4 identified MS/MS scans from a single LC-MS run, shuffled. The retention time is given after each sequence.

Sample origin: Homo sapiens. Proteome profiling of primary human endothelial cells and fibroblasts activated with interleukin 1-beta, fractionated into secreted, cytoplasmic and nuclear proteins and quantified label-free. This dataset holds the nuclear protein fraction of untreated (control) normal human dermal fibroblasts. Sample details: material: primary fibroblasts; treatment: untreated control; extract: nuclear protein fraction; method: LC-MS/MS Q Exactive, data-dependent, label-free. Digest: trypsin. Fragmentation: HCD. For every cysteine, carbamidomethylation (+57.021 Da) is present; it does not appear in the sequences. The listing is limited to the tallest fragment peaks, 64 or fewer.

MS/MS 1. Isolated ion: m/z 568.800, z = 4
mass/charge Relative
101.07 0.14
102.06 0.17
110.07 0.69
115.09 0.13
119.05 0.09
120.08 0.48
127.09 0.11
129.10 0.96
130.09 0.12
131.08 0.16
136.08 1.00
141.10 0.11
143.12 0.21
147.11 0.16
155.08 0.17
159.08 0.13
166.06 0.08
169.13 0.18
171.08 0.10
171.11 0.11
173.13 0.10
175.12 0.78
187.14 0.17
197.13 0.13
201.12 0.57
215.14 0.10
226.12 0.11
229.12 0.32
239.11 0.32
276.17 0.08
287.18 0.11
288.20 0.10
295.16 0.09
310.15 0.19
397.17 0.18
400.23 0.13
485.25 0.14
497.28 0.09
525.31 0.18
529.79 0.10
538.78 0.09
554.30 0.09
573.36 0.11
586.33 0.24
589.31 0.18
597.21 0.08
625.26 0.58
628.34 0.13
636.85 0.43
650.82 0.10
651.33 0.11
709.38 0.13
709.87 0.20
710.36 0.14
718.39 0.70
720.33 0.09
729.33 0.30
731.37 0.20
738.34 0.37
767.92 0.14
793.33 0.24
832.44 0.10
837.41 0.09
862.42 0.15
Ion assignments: imm(Q) at 101.07; imm(E) at 102.06; imm(H) at 110.07; imm(Y) at 136.08; y(1) at 175.12; int TL-CO at 187.14; int TL-H2O at 197.13; int DI-CO at 201.12; int TL at 215.14; int DI at 229.12; b(2) at 239.11; y(4)++ at 287.18; b(3) at 310.15; y(3)-NH3 at 400.23; y(8)++ at 529.79; y(4) at 573.36; y(9)++ at 586.33; b(6) at 625.26; y(10)-NH3++ at 628.34; y(10)++ at 636.85; y(11)-H2O++ at 709.38; y(11)-NH3++ at 709.87; y(11)++ at 718.39; b(7)-H2O at 720.33; b(7) at 738.34; y(12)++ at 767.92; b(8) at 837.41
Peptide call: THAAEDIVYTLQLEDRNKR (99%)
Retention time: 72.0 min

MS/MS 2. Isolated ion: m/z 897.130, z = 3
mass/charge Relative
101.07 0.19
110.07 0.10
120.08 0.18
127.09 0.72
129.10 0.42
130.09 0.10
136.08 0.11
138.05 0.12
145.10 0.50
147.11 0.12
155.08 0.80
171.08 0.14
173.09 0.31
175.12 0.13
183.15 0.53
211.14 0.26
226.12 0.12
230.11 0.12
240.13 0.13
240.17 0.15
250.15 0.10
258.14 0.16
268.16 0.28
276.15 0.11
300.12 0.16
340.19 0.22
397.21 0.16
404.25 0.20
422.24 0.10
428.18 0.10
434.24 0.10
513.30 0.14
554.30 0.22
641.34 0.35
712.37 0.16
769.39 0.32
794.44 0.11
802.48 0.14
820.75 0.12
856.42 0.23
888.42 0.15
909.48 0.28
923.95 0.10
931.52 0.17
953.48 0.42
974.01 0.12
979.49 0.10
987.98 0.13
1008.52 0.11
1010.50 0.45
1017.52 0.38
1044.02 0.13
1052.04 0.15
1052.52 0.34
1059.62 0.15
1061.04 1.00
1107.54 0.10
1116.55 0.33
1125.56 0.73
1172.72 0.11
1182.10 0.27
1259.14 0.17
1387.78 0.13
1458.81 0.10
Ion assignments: imm(Q) at 101.07; y(1)-H2O at 129.10; y(1)-NH3 at 130.09; a(2) at 145.10; y(1) at 147.11; b(2)-H2O at 155.08; b(2) at 173.09; int PL-CO at 183.15; int PL at 211.14; int AGP at 226.12; b(3) at 230.11; y(2)-H2O at 258.14; int GPL at 268.16; y(2) at 276.15; int PLE at 340.19; int GPLE at 397.21; y(3) at 404.25; b(5)-H2O at 422.24; y(13)++ at 794.44; y(6) at 802.48; y(21)+++ at 820.75; y(15)++ at 909.48; y(7) at 931.52; y(16)++ at 974.01; y(17)-H2O++ at 1008.52; y(17)++ at 1017.52; y(18)-H2O++ at 1052.04; y(18)-NH3++ at 1052.52; y(8) at 1059.62; y(18)++ at 1061.04; y(19)-H2O++ at 1116.55; y(19)++ at 1125.56; y(20)++ at 1182.10; y(22)++ at 1259.14; y(11) at 1387.78
Peptide call: TAGPLESSETEEASQLKERLEKEK (90%)
Retention time: 83.4 min

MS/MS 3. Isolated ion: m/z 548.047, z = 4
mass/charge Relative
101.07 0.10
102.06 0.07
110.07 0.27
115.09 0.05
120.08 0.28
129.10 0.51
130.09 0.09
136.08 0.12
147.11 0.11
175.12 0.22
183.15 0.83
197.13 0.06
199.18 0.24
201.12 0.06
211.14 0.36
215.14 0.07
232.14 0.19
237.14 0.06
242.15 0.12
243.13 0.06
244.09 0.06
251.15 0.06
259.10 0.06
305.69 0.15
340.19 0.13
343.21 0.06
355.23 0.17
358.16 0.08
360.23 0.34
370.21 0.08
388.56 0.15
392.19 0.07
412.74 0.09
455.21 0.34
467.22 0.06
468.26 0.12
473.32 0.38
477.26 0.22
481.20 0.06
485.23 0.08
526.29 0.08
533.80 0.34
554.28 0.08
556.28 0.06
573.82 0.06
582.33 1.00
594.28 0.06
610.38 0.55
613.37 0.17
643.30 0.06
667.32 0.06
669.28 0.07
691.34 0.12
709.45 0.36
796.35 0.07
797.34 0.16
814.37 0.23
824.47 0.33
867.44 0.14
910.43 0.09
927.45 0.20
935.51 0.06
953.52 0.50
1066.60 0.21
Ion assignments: a(2) at 101.07; imm(E) at 102.06; imm(H) at 110.07; y(1) at 175.12; int PL-CO at 183.15; int VP at 197.13; int PL at 211.14; int LE-CO at 215.14; y(2) at 232.14; int VH at 237.14; b(3) at 242.15; int LE at 243.13; int QD at 244.09; int HI at 251.15; int SGN at 259.10; y(5)++ at 305.69; int PLE at 340.19; y(3)-NH3 at 343.21; y(6)++ at 355.23; int LED at 358.16; y(3) at 360.23; b(4) at 370.21; y(10)+++ at 388.56; y(7)++ at 412.74; int PLED at 455.21; b(5)-H2O at 467.22; y(8)-H2O++ at 468.26; y(4) at 473.32; y(8)++ at 477.26; int EDVH at 481.20; b(5) at 485.23; y(9)++ at 533.80; int PLEDV at 554.28; b(6) at 556.28; y(10)++ at 582.33; y(5) at 610.38; b(7) at 643.30; int PLEDVH at 691.34; y(6) at 709.45; b(9)-NH3 at 797.34; b(9) at 814.37; y(7) at 824.47; b(10)-NH3 at 910.43; b(10) at 927.45; y(8)-H2O at 935.51; y(8) at 953.52; y(9) at 1066.60
Peptide call: AGLQDASGNLVPLEDVHIKGR (99%)
Retention time: 108.1 min

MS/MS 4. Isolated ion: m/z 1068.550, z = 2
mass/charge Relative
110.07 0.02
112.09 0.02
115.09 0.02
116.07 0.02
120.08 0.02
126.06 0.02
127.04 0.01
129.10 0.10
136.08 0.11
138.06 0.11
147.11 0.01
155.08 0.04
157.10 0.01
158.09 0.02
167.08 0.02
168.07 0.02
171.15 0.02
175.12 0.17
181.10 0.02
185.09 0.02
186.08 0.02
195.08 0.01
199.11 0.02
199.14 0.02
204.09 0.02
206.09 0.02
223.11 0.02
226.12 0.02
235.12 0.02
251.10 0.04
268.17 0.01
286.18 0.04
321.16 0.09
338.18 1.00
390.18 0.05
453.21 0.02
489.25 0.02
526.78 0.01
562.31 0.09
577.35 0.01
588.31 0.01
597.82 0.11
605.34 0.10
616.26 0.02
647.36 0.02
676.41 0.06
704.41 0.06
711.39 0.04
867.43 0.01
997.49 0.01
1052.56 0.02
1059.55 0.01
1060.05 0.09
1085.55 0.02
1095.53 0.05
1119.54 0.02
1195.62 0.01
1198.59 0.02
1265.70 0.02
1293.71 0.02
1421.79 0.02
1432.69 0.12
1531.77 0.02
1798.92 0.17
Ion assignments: imm(H) at 110.07; imm(R-NH3) at 112.09; imm(Y) at 136.08; y(1)-NH3 at 158.09; a(2) at 171.15; y(1) at 175.12; b(2) at 199.14; int SY-CO at 223.11; int PH at 235.12; int SY at 251.10; b(3)-H2O at 268.17; b(3) at 286.18; y(2)-NH3 at 321.16; y(2) at 338.18; y(3) at 453.21; b(9)++ at 526.78; b(10)++ at 562.31; b(5)-NH3 at 588.31; b(11)++ at 597.82; b(5) at 605.34; y(4) at 616.26; b(12)++ at 647.36; a(6) at 676.41; b(6) at 704.41; b(13)++ at 711.39; b(9) at 1052.56; p-H2O++ at 1059.55; p-NH3++ at 1060.05; y(10) at 1198.59; b(12) at 1293.71; y(12) at 1432.69; y(13) at 1531.77; b(16) at 1798.92
Peptide call: VVSYRVPHNAAVQVYDYR (99%)
Retention time: 67.6 min